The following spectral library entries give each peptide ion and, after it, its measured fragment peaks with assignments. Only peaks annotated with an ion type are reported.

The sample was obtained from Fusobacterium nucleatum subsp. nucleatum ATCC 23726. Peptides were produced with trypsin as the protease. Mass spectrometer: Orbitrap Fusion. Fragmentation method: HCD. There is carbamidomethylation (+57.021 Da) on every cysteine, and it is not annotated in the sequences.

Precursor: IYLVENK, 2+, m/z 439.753
102.055 55 = Imm-E
129.102 814 = y1-H2O
130.086 297 = y1-NH3
136.076 999 = Imm-Y
147.113 487 = y1
244.130 151 = y2-NH3
249.160 727 = a2
261.156 500 = y2
277.155 307 = b2
372.189 369 = y3-H2O
390.199 171 = y3
489.268 201 = y4
602.352 168 = y5
765.414 55 = y6
Probability: 0.99

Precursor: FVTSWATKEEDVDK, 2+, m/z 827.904
147.113 352 = y1
159.092 525 = Imm-W
201.124 76 = VT internal
219.149 999 = a2
230.129 104 = WA-CO internal
230.150 108 = TK internal
247.144 557 = b2
258.124 93 = WA internal
262.140 359 = y2
274.119 94 = SW internal
330.182 91 = b3-H2O
348.192 145 = b3
361.209 163 = y3
417.215 103 = b4-H2O
446.205 86 = TSWA internal
476.237 108 = y4
605.278 140 = y5
610.795 102 = y10++
654.311 80 = y11++
704.834 154 = y12++
716.311 114 = y6-H2O
734.323 231 = y6
862.416 174 = y7
963.465 386 = y8
1034.502 470 = y9
1220.584 208 = y10
1307.615 150 = y11
1408.663 264 = y12
Probability: 0.99